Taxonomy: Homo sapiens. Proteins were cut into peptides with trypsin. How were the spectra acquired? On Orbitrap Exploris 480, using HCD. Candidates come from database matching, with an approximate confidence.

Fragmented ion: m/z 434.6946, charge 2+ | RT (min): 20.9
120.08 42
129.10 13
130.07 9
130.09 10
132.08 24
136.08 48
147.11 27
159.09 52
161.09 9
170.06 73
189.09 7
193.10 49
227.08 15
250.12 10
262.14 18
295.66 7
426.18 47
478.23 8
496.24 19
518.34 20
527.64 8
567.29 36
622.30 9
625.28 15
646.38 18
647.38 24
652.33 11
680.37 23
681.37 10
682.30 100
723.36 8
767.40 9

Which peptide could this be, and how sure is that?
WGESFDK (prob. 99%)

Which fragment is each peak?
m/z 682.30: y6
m/z 159.09: immonium W
m/z 426.18: precursor-NH3++
m/z 120.08: immonium F
m/z 147.11: y1
m/z 496.24: y4
m/z 262.14: y2
m/z 625.28: y5
m/z 129.10: y1-H2O
m/z 130.09: y1-NH3
m/z 478.23: y4-H2O

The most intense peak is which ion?
The identity of the m/z 682.30 peak is y6: the last 6 residues (GESFDK), charge 1+.